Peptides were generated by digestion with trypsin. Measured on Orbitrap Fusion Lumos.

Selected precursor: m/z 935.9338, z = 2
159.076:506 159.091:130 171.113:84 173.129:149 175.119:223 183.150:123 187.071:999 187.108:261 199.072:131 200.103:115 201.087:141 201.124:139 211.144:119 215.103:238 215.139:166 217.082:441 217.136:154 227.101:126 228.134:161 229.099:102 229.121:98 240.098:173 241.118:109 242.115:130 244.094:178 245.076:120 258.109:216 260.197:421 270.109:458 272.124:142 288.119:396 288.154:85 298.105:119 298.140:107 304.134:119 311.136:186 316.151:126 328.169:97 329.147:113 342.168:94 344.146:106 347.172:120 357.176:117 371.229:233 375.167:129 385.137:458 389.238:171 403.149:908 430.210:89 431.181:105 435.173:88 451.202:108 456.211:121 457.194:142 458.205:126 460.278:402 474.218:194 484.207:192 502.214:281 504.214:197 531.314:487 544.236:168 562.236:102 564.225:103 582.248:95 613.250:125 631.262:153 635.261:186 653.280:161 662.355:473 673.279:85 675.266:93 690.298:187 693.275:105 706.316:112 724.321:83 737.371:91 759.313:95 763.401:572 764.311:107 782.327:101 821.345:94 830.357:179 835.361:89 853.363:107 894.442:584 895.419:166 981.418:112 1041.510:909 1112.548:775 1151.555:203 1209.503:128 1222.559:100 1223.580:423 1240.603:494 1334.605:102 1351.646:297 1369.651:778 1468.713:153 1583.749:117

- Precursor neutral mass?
  1869.853 Da, which is the difference m/z − 1.00728 multiplied by 2.

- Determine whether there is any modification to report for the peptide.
  Modified: yes (deamidation on N1 and deamidation on N4).

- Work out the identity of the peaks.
  m/z 260.197: y2 +IK
m/z 389.238: y3 +E
m/z 460.278: y4 +A
m/z 531.314: y5 +A
m/z 662.355: y6 +M
m/z 763.401: y7 +T
m/z 894.442: y8 +M
m/z 1041.510: y9 +F
m/z 1112.548: y10 +A
m/z 1240.603: y11 +Q
m/z 1369.651: y12 +E
m/z 1468.713: y13 +V
m/z 1583.749: y14 +N(+0.98)
m/z 187.071: b2 +N(+0.98)A
m/z 288.119: b3 +T
m/z 403.149: b4 +N(+0.98)
m/z 502.214: b5 +V
m/z 631.262: b6 +E
m/z 759.313: b7 +Q
m/z 830.357: b8 +A
m/z 1209.503: b11 +FMT
m/z 371.229: y3-H2O
m/z 1223.580: y11-NH3
m/z 1351.646: y12-H2O
m/z 270.109: b3-H2O
m/z 385.137: b4-H2O
m/z 484.207: b5-H2O
m/z 613.250: b6-H2O
m/z 159.076: a2
m/z 474.218: a5
m/z 187.108: internal-N(+0.98)V-CO
m/z 199.072: internal-TN(+0.98)-H2O
m/z 200.103: internal-QA
m/z 201.087: internal-AE
m/z 215.103: internal-N(+0.98)V
m/z 217.082: internal-TN(+0.98)
m/z 240.098: internal-EQ-H2O
m/z 258.109: internal-EQ
m/z 272.124: internal-AAE
m/z 298.140: internal-TN(+0.98)V-H2O
m/z 304.134: internal-TMA
m/z 311.136: internal-EQA-H2O
m/z 316.151: internal-TN(+0.98)V
m/z 329.147: internal-EQA
m/z 344.146: internal-N(+0.98)VE
m/z 347.172: internal-QAF
m/z 357.176: internal-VEQ
m/z 375.167: internal-TMAA
m/z 435.173: internal-MTMA
m/z 451.202: internal-AFMT

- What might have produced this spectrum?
  N(+0.98)ATN(+0.98)VEQAFMTMAAEIK
Estimated confidence: secure